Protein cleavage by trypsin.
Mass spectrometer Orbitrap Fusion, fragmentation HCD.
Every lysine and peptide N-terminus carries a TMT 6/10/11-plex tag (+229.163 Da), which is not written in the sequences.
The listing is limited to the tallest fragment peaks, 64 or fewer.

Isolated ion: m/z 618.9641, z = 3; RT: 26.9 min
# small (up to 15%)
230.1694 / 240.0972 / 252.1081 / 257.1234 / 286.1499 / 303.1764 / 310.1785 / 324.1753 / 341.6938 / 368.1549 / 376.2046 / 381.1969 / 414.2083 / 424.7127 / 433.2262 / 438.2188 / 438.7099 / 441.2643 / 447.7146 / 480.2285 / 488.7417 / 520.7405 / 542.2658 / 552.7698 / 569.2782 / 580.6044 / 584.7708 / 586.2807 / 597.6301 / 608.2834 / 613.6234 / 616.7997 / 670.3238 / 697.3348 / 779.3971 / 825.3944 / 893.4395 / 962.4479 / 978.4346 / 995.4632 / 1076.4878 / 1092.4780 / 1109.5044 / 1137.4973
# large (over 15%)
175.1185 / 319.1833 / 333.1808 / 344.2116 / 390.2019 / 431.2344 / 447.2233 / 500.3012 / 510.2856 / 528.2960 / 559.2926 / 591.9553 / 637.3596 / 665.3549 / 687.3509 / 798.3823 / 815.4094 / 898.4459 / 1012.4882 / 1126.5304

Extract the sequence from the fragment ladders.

Precursor m/z 618.9641 at 3+ works out to 1853.870 Da neutral mass.

y series, C-terminal residue first, counted from water plus a proton (19.018):
y1 175.1185: +156.1007 = R
y2 303.1764: +128.0579 = Q
y3 431.2344: +128.0580 = Q
y4 559.2926: +128.0582 = Q
y5 687.3509: +128.0583 = Q
y6 815.4094: +128.0585 = Q
y7 962.4479: +147.0385 = M(+15.99)
y8 1076.4878: +114.0399 = N
Last y ion to whole peptide (MH+): 778.39 = unidentified residues

For the b series, read from the N-terminus and start from a proton (1.007):
b(n) 344.2116: +343.2043 = a mass that would fit N, or G + G, after taking off the terminal +229.16
b(n) 441.2643: +97.0527 = P
b(n) 528.2960: +87.0317 = S
b(n) 665.3549: +137.0589 = H
b(n) 779.3971: +114.0422 = N
b(n) 893.4395: +114.0424 = N

Reading, N- to C-terminus: [343.2043 Da]PSHNNM[+15.9949]QQQQQR (unresolved stretches are given as masses).

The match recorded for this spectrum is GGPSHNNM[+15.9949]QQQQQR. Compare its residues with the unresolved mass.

[+229.1629]-GG weighs 343.206, for the gap of 343.2043.
Calculated mass 1853.875 Da; observed 1853.870 Da.

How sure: 0.99
Labelled peaks: 175.1185: y1 | 230.1694: whole tag | 252.1081: int HN | 257.1234: int QQ | 286.1499: y2-NH3 | 303.1764: y2 | 324.1753: b5-H2O 2+ | 333.1808: b5 2+ | 344.2116: b2 | 381.1969: b6-H2O 2+ | 390.2019: b6 2+ | 414.2083: y3-NH3 | 431.2344: y3 | 438.2188: b7-H2O 2+ | 438.7099: b7-NH3 2+ | 441.2643: b3 | 447.2233: b7 2+ | 500.3012: a4 | 510.2856: b4-H2O | 520.7405: b8 2+ | 528.2960: b4 | 542.2658: y4-NH3 | 559.2926: y4 | 584.7708: b9 2+ | 597.6301: parent-CH4SO 3+ | 637.3596: a5 | 665.3549: b5 | 670.3238: y5-NH3 | 687.3509: y5 | 779.3971: b6 | 798.3823: y6-NH3 | 815.4094: y6 | 893.4395: b7 | 898.4459: y7-CH4SO | 962.4479: y7 | 1012.4882: y8-CH4SO | 1076.4878: y8 | 1126.5304: y9-CH4SO